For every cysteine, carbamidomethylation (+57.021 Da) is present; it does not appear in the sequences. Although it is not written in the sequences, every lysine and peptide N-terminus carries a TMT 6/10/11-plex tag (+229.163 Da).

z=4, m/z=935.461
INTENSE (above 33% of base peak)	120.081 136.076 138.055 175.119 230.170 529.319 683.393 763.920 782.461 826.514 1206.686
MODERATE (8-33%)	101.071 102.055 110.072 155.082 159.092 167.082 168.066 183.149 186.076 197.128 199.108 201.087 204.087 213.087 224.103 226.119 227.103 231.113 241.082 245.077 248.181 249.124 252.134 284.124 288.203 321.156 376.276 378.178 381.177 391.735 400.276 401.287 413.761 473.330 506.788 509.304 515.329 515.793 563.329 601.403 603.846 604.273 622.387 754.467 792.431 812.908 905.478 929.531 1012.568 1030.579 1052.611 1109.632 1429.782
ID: GLEPGVFTLAEEDDEPEGPPGS(ph)PGPEPQTVLLR - almost certain
Molecular formula: C159[13C]4H254N38[15N]O59P; Calculated monoisotopic mass: 3737.7916 Da; Explained intensity: 69%; Bond coverage: 15 of 32; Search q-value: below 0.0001; Protein: Anoctamin-8 (Ano8, Q6PB70); Organism: Mus musculus
Ions assigned: 101.071 (imm. Q), 102.055 (imm. E), 120.081 (imm. F), 155.082 (int PG), 175.119 (y1), 199.108 (int EP-CO), 201.087 (int AE), 226.119 (int PQ), 227.103 (int EP), 230.170 (tag ion), 231.113 (int FT-H2O), 245.077 (int ED), 249.124 (int FT), 252.134 (int GPP), 284.124 (int EPG), 288.203 (y2), 381.177 (int PEGP), 400.276 (b2), 401.287 (y3), 413.761 (y7 2+), 529.319 (b3), 601.403 (y5), 603.846 (y11 2+), 683.393 (b5), 754.467 (a6), 763.920 (y15-H3PO4 2+), 782.461 (b6), 792.431 (y16-H3PO4 2+), 812.908 (y15 2+), 826.514 (y7), 905.478 (y18-H3PO4 2+), 929.531 (b7), 1012.568 (b8-H2O), 1030.579 (b8), 1052.611 (y9), 1109.632 (y10), 1206.686 (y11), 1429.782 (y14-H3PO4)

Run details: The sample derives from Mus musculus. Recorded for this sample: method: TMT labelled, phosphopeptide enrichment, LC-MS/MS. Digested with trypsin. Precursor fragmentation: HCD.